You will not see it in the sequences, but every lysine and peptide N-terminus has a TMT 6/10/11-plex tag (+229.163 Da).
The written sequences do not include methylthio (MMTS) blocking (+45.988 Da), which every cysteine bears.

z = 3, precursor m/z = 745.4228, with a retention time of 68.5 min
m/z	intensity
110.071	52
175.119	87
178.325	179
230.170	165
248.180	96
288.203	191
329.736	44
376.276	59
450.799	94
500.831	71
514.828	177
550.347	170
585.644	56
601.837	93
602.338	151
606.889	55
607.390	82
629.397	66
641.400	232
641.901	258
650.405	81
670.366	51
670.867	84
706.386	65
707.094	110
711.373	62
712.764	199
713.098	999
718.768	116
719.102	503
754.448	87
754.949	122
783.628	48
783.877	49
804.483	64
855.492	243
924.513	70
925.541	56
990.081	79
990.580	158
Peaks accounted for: y1 +R = 175.119, y2 +L = 288.203, y5 +VLE = 629.397, y7 +PE = 855.492, b2 2+ +AK = 329.736, b4 2+ +LE = 450.799, b5 2+ +Q = 514.828, b6 2+ +A = 550.347, b7 2+ +L = 606.889, y8-H3PO4 = 924.513, b8-H3PO4 2+ = 641.400, b10-H3PO4 2+ = 754.448, parent-H3PO4 3+ = 712.764, intact tag = 230.170, b7 2+ 13C = 607.390, b8-H3PO4 2+ 13C = 641.901, b10-H3PO4 2+ 13C = 754.949
Candidate: AKLEQALS(ph)PEVLELR
Assignment confidence: almost certain, 99%
Modified residues: phosphorylation on S8
Theoretical neutral mass: 2233.2489 Da
Precursor error: -1.0 ppm
Explained intensity: 42%
Cleavages seen: 9 of 14
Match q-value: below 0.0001
Taxon: Mus musculus
Neutral mass: 2233.247 Da

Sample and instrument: The sample comes from Mus musculus. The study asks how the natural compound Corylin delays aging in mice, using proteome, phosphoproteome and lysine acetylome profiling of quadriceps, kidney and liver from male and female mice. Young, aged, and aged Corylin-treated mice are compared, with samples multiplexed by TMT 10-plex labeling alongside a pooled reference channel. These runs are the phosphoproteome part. The sample: strain: C57BL/6J; material: quadriceps muscle; extract: TiO2 phosphopeptide enrichment (acetyl-lysine flow-through); sex: male; mixed groups: young, aged, aged + Corylin, pooled reference. Digestion: trypsin. Measurements were performed with Orbitrap Fusion Lumos as the instrument.